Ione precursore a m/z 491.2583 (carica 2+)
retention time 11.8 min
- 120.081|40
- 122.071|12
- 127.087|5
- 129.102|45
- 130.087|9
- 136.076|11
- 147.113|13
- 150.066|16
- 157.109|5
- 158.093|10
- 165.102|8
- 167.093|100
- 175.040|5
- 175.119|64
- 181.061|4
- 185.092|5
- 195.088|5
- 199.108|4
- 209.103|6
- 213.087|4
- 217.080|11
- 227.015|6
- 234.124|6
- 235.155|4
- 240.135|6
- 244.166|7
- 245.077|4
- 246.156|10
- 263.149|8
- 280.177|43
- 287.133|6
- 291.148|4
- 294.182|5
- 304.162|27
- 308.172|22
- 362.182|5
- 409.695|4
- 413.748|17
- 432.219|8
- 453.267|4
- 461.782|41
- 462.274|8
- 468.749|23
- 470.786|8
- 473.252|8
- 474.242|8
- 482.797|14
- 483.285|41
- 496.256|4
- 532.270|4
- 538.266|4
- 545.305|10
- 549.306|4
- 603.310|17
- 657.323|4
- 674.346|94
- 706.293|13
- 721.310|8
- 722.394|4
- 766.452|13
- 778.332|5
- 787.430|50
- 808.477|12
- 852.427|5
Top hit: H[Carbamidomethyl]LAAVEER (tentative, 50%) / [Carbamidomethyl]-HLAAVEER (tentative, 40%)
These differ only in where the modification sits.
Annotated peaks (best match):
y1-H2O 157.109
y1-NH3 158.093
a1 167.093
y1 175.119
a2 280.177
y2-NH3 287.133
y2 304.162
b2 308.172
y4 532.270
b5 549.306
y5 603.310
y6-NH3 657.323
y6 674.346
y7 787.430

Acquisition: The sample was sourced from Homo sapiens. Peptides were produced with trypsin as the protease. Peptides were fragmented with HCD and the spectra were recorded on Orbitrap Exploris 480.